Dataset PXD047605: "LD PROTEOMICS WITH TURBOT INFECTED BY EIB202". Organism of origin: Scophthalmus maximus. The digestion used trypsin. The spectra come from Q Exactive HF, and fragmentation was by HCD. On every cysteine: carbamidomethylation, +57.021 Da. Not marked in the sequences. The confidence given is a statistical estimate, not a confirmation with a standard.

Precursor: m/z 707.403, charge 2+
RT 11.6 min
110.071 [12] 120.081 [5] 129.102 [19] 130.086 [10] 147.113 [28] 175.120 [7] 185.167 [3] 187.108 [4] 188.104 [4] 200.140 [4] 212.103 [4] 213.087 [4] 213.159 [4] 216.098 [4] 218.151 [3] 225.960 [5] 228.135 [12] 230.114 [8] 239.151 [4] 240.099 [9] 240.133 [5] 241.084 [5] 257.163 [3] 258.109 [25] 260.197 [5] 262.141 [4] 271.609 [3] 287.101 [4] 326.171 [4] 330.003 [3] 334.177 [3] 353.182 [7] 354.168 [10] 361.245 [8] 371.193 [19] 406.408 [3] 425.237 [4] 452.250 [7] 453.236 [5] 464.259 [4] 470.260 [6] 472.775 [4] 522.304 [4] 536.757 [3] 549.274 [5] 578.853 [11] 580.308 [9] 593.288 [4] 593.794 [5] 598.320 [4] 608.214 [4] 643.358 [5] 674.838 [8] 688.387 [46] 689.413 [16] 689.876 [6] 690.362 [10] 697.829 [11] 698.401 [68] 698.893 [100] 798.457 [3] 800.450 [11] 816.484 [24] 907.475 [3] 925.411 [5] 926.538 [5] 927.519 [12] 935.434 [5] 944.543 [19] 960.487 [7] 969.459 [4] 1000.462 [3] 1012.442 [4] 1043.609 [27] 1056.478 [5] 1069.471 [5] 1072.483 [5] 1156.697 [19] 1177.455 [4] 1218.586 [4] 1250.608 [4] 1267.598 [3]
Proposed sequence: QEIVQKPTETLK, confident
Modified residues: none
Formula: C62H108N16O21
Intensity explained: 70%
Neutral mass: 1412.791 Da
Residues the ladder does not order: Q1-E2, P7-E9
Fragment matches:
698.89	precursor-17^2
698.40	precursor-18^2
688.39	y6
147.11	y1
1043.61	y9
258.11	b2
816.48	y7
129.10	y1-18
1156.70	y10
371.19	b3
944.54	y8
228.14	VQ internal
927.52	y8-17
578.85	y10^2
354.17	b3-17
130.09	y1-17
580.31	b5-18
240.10	b2-18
361.25	y3
230.11	a2
353.18	b3-18
452.25	b4-18
470.26	b4
453.24	b4-17
260.20	y2
926.54	y8-18
241.08	b2-17
200.14	VQ-28 internal
472.78	y8^2
464.26	y8-17^2
213.16	IV internal
522.30	y9^2
598.32	b5
257.16	QK internal
185.17	IV-28 internal